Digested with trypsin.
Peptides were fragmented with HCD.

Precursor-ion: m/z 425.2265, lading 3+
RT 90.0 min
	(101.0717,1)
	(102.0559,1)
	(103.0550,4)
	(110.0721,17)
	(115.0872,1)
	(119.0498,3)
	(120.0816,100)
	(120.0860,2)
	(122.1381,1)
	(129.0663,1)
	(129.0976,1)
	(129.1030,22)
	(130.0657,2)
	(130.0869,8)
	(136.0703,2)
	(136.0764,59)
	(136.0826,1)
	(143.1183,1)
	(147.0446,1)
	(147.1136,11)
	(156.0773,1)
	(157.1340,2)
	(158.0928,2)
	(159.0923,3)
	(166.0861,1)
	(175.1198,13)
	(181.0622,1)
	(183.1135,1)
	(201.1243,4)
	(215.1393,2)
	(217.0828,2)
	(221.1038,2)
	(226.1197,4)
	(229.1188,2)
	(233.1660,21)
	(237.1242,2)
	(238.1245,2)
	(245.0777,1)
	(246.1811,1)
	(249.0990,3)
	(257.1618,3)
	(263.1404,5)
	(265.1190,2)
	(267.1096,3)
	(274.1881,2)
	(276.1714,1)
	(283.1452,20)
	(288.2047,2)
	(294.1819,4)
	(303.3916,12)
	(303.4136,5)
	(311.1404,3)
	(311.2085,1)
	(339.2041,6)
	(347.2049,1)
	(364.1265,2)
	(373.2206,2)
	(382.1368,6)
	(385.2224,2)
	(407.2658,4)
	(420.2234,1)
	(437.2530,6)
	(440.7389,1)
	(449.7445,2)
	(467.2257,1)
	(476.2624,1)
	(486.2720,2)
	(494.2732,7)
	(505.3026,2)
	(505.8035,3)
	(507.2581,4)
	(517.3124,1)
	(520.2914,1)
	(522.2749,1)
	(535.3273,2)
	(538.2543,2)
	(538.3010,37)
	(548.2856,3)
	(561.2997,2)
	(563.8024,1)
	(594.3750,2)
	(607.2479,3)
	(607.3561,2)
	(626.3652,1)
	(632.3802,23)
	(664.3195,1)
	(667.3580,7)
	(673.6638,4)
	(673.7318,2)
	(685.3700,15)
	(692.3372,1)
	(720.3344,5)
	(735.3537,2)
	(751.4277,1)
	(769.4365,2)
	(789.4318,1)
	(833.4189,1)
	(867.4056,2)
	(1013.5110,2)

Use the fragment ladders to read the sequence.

Precursor (3+) at m/z 425.2265: neutral mass 1272.658 Da.

Series: y; read from: C-terminus; start: water plus a proton (19.018):
y1 147.1136: +128.0958 = K
y2 294.1819: +147.0683 = F
y3 407.2658: +113.0839 = L/I
y4 535.3273: +128.0615 = Q
y5 632.3802: +97.0529 = P
y6 769.4365: +137.0563 = H
y8 1013.5110: +244.0745 = perhaps D + E, or M(+15.99) + P (order unknown)
Step from the last y ion to MH+: 260.15 = perhaps F + L/I (order unknown)

Together the steps give [gap 260.15][gap 244.0745]HPQLFK, with each open stretch written as its mass. Each L may be isoleucine.

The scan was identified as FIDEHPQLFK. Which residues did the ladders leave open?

FI accounts for the 260.15 gap (calc. 260.152).
DE accounts for the 244.0745 gap (calc. 244.070).
Total: 1272.650 Da calculated, 1272.658 Da from the precursor.

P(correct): 0.99
Peaks accounted for:
101.0717 → immonium Q
102.0559 → immonium E
110.0721 → immonium H
120.0816 → immonium F
129.1030 → y1-H2O
130.0869 → y1-NH3
147.1136 → y1
233.1660 → a2
276.1714 → y2-H2O
294.1819 → y2
339.2041 → internal PQL
364.1265 → internal DEH-H2O
382.1368 → internal DEH
385.2224 → y6 2+
407.2658 → y3
440.7389 → y7-H2O 2+
449.7445 → y7 2+
476.2624 → internal HPQL
486.2720 → internal PQLF
507.2581 → y8 2+
517.3124 → y4-H2O
535.3273 → y4
563.8024 → y9 2+
632.3802 → y5
769.4365 → y6
867.4056 → b7
1013.5110 → y8